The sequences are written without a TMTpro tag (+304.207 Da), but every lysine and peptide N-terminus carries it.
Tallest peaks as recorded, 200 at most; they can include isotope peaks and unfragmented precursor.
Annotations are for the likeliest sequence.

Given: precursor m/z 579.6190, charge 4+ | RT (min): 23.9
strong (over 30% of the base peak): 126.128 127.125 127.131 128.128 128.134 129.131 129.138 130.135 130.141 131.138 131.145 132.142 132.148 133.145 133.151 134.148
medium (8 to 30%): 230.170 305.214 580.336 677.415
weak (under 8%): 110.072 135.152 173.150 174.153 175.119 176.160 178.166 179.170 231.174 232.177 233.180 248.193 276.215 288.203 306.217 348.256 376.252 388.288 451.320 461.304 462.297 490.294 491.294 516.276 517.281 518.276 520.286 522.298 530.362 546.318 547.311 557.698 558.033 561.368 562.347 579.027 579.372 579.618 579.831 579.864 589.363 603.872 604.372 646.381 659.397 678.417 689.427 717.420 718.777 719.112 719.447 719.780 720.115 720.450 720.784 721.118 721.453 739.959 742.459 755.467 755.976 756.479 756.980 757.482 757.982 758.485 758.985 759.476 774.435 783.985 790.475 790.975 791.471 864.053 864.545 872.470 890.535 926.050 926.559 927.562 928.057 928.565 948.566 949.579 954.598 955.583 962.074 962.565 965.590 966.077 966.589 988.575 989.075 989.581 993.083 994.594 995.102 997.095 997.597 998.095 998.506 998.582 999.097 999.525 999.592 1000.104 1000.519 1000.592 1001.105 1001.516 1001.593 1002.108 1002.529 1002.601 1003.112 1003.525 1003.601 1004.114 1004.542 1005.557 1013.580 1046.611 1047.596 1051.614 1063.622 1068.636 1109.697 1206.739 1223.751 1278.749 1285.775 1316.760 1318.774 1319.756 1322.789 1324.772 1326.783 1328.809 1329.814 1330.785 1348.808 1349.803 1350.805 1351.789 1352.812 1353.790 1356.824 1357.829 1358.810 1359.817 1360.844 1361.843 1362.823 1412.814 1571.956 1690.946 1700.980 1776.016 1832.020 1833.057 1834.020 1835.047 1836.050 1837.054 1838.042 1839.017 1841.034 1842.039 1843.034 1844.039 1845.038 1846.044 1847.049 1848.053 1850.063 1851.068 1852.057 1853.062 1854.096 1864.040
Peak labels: 677.415 = y3 +PKE | 864.053 = y8²⁺ | 376.252 = b1 +A | 490.294 = b2 +N | 589.363 = b3 +V | 646.381 = b4 +G | 717.420 = b5 +A | 774.435 = b6 +G | 1206.739 = b7 +K | 603.872 = b7²⁺ | 562.347 = y2-H2O | 348.256 = a1 | 462.297 = a2 | 561.368 = a3 | 689.427 = a5 | 579.618 = prec⁴⁺ | 305.214 = cleaved tag | 126.128 = tag reporter | 127.125 = tag reporter | 127.131 = tag reporter | 128.128 = tag reporter | 128.134 = tag reporter | 129.131 = tag reporter | 129.138 = tag reporter | 130.135 = tag reporter | 130.141 = tag reporter | 131.138 = tag reporter | 131.145 = tag reporter | 132.142 = tag reporter | 132.148 = tag reporter | 133.145 = tag reporter | 133.151 = tag reporter | 134.148 = tag reporter | 135.152 = tag reporter | 306.217 = cleaved tag M+1 | 491.294 = b2 M+1 | 579.864 = prec⁴⁺ M+1 | 604.372 = b7²⁺ M+1 | 678.417 = y3 M+1
Proposed peptides: {"ANVGAGKKPKE": 0.99}
Explained intensity: 82%; Protein: Small ribosomal subunit protein eS24 (RPS24, P62847); Residues: 123-133; Species: Homo sapiens

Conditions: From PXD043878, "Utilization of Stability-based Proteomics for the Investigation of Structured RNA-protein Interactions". organism=Homo sapiens. Proteins were proteolysed with trypsin. Tandem mass spectra were obtained on Orbitrap Exploris 480 by means of HCD fragmentation.